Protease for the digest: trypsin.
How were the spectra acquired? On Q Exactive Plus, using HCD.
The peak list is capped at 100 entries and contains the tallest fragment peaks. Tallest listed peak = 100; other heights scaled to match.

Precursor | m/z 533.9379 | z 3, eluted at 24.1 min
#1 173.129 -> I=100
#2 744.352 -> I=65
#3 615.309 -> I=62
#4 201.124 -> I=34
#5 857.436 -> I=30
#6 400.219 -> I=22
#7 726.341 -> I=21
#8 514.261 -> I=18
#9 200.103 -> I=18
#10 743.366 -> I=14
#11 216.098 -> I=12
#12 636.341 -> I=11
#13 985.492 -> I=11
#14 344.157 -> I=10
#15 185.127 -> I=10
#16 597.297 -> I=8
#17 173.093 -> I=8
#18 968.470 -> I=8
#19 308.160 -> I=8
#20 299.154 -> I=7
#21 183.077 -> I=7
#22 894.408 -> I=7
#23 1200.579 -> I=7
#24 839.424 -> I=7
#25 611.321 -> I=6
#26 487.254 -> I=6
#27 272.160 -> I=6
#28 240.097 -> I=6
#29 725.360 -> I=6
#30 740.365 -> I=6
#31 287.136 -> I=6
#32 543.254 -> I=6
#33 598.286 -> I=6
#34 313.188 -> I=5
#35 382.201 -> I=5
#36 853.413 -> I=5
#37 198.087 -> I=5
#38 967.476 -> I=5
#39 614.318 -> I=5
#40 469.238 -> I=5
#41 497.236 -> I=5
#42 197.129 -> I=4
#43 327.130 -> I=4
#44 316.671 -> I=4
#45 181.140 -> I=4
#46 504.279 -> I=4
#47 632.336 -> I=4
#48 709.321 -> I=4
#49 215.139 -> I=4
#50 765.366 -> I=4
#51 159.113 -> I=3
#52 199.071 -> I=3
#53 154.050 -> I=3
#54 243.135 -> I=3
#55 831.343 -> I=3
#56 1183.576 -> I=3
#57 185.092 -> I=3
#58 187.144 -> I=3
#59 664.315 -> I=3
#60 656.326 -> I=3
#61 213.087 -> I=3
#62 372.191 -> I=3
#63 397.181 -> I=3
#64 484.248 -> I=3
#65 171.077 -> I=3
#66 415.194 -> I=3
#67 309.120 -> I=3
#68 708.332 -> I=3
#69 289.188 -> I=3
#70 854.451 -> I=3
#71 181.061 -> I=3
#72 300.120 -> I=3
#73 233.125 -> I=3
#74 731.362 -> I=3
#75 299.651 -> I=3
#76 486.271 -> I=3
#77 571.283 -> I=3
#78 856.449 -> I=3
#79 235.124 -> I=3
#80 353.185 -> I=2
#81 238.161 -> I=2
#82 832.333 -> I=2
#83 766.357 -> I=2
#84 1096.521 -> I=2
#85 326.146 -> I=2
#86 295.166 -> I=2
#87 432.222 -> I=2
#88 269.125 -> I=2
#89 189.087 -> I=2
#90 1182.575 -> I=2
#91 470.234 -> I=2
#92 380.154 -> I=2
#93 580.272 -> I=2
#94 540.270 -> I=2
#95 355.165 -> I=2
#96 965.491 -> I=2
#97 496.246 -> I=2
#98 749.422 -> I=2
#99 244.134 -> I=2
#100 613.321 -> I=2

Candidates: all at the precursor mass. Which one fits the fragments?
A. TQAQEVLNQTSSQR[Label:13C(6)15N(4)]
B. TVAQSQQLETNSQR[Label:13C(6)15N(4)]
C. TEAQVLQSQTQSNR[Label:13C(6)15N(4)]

Option B.

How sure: 99%
Peak annotations:
a2	173.13
y1	185.13
internal QS-H2O	198.09
internal AQ	200.10
b2	201.12
internal LE-CO	215.14
internal QS	216.10
internal LE	243.14
internal AQS-H2O	269.13
b3	272.16
internal AQS	287.14
y5-H2O^2+	299.15
y5^2+	308.16
y2	313.19
internal QSQ-H2O	326.15
internal QSQ	344.16
b4	400.22
internal AQSQ	415.19
b5-H2O	469.24
y8-H2O^2+	484.25
b5	487.25
y4-H2O	496.25
y4-NH3	497.24
y4	514.26
b6-H2O	597.30
b6-NH3	598.29
b6	615.31
b7-H2O	725.36
b7-NH3	726.34
b7	743.37
y6	744.35
b8-NH3	839.42
b8	856.45
y7	857.44
b9-H2O	967.48
b9-NH3	968.47
b9	985.49
y9-NH3	1096.52
b11-H2O	1182.58
b11	1200.58